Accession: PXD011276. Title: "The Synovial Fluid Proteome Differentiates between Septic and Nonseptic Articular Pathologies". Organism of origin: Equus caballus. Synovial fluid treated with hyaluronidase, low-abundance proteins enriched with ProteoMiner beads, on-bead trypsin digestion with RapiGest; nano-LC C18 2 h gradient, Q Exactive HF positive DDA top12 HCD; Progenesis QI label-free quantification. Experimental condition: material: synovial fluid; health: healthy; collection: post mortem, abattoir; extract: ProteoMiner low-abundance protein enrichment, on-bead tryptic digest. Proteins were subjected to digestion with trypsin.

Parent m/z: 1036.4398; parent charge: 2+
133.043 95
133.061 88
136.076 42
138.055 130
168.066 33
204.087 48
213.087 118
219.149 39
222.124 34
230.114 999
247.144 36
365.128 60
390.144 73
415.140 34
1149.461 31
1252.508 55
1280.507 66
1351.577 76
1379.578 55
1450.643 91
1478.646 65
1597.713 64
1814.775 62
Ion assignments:
133.061	y1+ +N
230.114	y2+ +P
390.144	y3+ +C[Carbamidomethyl]
415.140	b3+ +C[Pyro-carbamidomethyl]RD
1149.461	b10+
1280.507	b11+ +M
1379.578	b12+ +V
1478.646	b13+ +V
213.087	y2-NH3+
1252.508	a11+
1351.577	a12+
1450.643	a13+
219.149	int. VF-CO
247.144	int. VF
365.128	int. FGC[Carbamidomethyl]
133.043	Imm-C(cam)
Candidates:
* C[Pyro-carbamidomethyl]RDLGSFSENMVVFGC[Carbamidomethyl]PN (40%)
* anything else (60%)